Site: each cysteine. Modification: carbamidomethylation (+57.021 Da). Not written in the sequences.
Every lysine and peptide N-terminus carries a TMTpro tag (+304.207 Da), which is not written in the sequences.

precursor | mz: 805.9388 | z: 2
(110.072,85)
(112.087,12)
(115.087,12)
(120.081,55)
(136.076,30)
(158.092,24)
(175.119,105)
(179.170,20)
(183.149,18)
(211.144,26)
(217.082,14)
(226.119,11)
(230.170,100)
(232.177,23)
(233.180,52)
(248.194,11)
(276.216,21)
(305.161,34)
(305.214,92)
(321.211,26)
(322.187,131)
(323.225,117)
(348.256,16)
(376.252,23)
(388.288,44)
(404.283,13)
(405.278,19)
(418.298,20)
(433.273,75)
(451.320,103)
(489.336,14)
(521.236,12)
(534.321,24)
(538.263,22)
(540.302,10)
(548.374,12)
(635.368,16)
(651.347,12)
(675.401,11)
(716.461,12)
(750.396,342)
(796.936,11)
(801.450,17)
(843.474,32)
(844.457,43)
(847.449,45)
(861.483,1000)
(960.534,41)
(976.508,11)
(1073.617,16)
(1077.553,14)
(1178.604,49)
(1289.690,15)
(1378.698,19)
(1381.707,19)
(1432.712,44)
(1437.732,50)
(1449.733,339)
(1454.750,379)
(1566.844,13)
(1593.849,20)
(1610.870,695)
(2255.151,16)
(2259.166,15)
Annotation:
mz,ion
175.119,y1 +R
322.187,y2 +F
538.263,y4 +SE
651.347,y5 +L
861.483,y7 +PL
976.508,y8 +D
1077.553,y9 +T
1178.604,y10 +T
433.273,b1 +Q
534.321,b2 +T
635.368,b3 +T
750.396,b4 +D
847.449,b5 +P
960.534,b6 +L
1073.617,b7 +L
1289.690,b9 +SE
158.092,y1-17
305.161,y2-17
521.236,y4-17
843.474,y7-18
844.457,y7-17
405.278,a1
796.936,parent-18^2
1610.870,parent
183.149,PL-28 internal
211.144,PL internal
217.082,TD internal
540.302,PLLSE internal
112.087,imm R-17
120.081,imm F
305.214,cleaved tag
Possible peptides: {"QTTDPLLSEFR": 0.99}
Modifications: only the fixed ones
Molecular formula: C65[13C]7H116N16[15N]2O23
Calculated mass: 1609.8636 Da
Precursor error: -0.4 ppm
From protein: Rho guanine nucleotide exchange factor 1 isoform X1 (ARHGEF1, A0A9F5MYF9)
Protein's organism: Python bivittatus
Observed mass: 1609.863 Da
Stretches of unproven order: S8-E9

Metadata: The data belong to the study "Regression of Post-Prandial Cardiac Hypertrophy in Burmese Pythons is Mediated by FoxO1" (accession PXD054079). Species: Python bivittatus. Sample details: material: heart ventricle tissue; mixed: pooled feeding timepoints (TMT multiplex). enzyme=trypsin. Recorded on Q Exactive HF-X. Charge deconvolution was applied to those fragments whose charge was readable.